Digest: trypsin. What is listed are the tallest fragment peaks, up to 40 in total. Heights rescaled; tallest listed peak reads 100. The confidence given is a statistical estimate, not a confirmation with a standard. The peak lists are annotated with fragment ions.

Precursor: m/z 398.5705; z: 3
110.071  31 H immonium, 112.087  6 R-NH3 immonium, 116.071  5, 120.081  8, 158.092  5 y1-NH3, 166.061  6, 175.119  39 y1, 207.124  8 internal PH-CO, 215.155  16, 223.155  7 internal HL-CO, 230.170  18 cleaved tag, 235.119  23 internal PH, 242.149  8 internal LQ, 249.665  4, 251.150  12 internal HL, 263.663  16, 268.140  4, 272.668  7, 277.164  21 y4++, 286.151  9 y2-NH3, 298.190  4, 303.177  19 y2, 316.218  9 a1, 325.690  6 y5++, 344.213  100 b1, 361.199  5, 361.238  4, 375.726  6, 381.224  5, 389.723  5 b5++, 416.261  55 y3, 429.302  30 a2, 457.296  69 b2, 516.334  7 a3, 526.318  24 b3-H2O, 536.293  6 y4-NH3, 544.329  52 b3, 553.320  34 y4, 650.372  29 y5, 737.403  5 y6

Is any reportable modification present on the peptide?
Yes. Modification list: a TMT 6/10/11-plex tag on the N-terminus.

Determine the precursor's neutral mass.
The m/z less the proton mass (1.00728), all multiplied by 3, is 1192.690 Da.

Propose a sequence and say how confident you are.
[TMT6plex]-NISPHLQR
How sure: 0.99

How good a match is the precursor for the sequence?
Theoretical m/z 398.5699; mass error +1.4 ppm.

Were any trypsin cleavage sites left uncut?
Zero missed sites.

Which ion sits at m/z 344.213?
Peak at m/z 344.213, assigned b1: the first residue (N), charge 1+.